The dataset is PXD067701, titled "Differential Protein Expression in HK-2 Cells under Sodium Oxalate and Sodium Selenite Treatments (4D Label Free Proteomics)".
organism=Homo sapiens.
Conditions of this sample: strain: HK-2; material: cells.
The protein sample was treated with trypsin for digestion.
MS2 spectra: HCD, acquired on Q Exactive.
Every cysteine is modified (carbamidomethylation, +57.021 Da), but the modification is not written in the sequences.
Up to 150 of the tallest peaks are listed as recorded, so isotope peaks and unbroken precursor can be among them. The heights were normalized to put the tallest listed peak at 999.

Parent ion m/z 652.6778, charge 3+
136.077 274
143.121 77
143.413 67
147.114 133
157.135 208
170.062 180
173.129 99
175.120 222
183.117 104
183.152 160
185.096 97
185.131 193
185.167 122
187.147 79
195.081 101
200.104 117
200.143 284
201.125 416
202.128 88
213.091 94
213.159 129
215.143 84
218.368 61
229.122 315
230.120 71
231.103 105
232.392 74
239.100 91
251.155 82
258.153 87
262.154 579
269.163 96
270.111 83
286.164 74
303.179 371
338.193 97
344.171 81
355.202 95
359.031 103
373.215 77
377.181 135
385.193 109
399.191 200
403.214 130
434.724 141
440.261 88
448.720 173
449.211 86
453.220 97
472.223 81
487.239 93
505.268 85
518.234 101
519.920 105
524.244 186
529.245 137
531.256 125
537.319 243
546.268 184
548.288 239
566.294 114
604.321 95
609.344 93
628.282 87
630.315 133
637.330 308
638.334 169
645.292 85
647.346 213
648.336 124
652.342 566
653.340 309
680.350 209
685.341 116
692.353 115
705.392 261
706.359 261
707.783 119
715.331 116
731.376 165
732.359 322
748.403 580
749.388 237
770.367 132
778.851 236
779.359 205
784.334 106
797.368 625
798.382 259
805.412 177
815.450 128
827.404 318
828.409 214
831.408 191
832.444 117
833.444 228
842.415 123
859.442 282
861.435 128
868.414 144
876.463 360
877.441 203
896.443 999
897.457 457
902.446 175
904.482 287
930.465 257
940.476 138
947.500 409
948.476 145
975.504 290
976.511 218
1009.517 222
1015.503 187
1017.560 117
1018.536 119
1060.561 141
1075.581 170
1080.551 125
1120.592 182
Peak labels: 175.120 = y1 +R; 262.154 = y2 +S; 377.181 = y3 +D; 548.288 = y4 +K[+43.0058]; 647.346 = y5 +V; 748.403 = y6 +T; 876.463 = y7 +Q; 947.500 = y8 +A; 1060.561 = y9 +L; 201.125 = b2 +SL; 453.220 = b4 +HD; 524.244 = b5 +A; 637.330 = b6 +L; 797.368 = b7 +C; 399.191 = b7++; 896.443 = b8 +V; 448.720 = b8++; 1009.517 = b9 +L; 505.268 = b9++; 1080.551 = b10 +A; 531.256 = y4-NH3; 630.315 = y5-NH3; 731.376 = y6-NH3; 859.442 = y7-NH3; 930.465 = y8-NH3; 183.117 = b2-H2O; 173.129 = a2; 609.344 = a6; 202.128 = b2 13C; 638.334 = b6 13C
Peptide call: SLHDALCVLAQTVK[+43.0058]DSR
Estimated confidence: 90%
PTMs: carbamylation on K14
Elemental formula: C81H138N26O28S
Precursor mass error: +11.3 ppm
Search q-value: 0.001
Species: Homo sapiens
Precursor neutral mass: 1955.012 Da